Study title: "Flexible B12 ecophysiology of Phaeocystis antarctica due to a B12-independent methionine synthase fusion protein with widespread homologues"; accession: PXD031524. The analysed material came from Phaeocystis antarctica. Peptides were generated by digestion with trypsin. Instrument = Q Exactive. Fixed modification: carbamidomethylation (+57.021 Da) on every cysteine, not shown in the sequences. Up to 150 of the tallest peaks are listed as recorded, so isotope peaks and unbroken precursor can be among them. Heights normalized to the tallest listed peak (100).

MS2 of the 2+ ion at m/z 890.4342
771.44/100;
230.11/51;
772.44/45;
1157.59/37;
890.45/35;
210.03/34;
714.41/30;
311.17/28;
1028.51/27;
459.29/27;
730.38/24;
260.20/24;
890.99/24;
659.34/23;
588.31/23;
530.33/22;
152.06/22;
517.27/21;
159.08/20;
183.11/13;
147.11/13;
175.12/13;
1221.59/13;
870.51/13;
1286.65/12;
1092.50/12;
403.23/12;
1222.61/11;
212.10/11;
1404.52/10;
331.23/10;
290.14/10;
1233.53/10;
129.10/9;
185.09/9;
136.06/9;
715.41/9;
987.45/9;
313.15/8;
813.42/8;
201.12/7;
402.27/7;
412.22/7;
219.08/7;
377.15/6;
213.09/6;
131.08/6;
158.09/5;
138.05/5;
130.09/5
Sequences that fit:
  VTQTEGM[Oxidation]M[Oxidation]VGPSAGAAIK [near certain, 99%]
Mods: oxidation on M7 and oxidation on M8; Monoisotopic mass: 1778.8543 Da; Mass error: -0.2 ppm; Matched intensity: 58%; Backbone bonds with an ion: 11 of 17; Protein match: Tryptophan synthase beta chain-like PALP domain-containing protein (PANT1444_LOCUS11588, A0A7S0EPT2); Neutral mass: 1778.854 Da
Ions assigned: y9 (771.44), internal TQ (230.11), y9 isotope (772.44), y13-CH4SO (1157.59), y8 (714.41), b3-H2O (311.17), y5 (459.29), y2 (260.20), y6 (530.33), internal SA (159.08), b2-H2O (183.11), y1 (147.11), y13 (1221.59), y10 (870.51), internal TQ-H2O (212.10), y3 (331.23), y1-H2O (129.10), internal PS (185.09), y8 isotope (715.41), internal GPSA (313.15), b2 (201.12), y4 (402.27), b4-H2O (412.22), internal SA-CO (131.08), y1-NH3 (130.09)